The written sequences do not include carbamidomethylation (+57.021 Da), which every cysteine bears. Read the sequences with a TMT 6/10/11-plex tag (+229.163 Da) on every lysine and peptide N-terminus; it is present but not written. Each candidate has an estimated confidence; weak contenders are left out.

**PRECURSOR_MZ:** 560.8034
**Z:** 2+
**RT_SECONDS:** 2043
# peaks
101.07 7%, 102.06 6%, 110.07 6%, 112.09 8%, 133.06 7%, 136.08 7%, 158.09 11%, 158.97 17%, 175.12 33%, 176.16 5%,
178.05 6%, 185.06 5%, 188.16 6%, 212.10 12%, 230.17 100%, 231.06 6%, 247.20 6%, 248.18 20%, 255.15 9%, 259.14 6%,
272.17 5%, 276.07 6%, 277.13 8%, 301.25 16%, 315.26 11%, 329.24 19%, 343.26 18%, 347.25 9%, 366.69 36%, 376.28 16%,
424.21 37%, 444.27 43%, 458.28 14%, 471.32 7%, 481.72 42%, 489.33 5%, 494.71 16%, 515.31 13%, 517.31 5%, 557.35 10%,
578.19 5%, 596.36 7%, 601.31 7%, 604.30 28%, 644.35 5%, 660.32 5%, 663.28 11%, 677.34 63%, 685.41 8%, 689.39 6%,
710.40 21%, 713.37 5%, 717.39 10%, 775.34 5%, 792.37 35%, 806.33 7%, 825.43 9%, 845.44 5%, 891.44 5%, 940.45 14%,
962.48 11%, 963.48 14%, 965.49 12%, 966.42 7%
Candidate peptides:
1. VN[+0.9840]CLQTR, probability 0.99
Chemical formula: C43[13C]4H82N13[15N]O15S
Explained intensity: 44%
Cleavages seen: 6 of 6
Source protein: Afamin (AFM, P43652)
Residues: 199-205
Order not fixed by the main ion series: none
Marked peaks:
101.07: imm Q
112.09: imm R-NH3
158.09: y1-NH3
175.12: y1
230.17: cleaved tag
259.14: y2-NH3
301.25: a1
329.24: b1
444.27: b2
517.31: y4
604.30: b3
660.32: y5-NH3
677.34: y5
689.39: a4
717.39: b4
775.34: y6-NH3
792.37: y6
845.44: b5

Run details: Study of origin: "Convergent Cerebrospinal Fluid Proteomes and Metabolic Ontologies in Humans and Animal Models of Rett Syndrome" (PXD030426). Species listed for the study: Homo sapiens and Rattus norvegicus. Tissue lysed in 8 M urea Tris buffer with protease and phosphatase inhibitors, trypsin digested overnight, TMT labelled and pooled; analysed on Orbitrap Fusion Lumos. Peptides were generated by digestion with trypsin. Instrument: Orbitrap Fusion Lumos, HCD.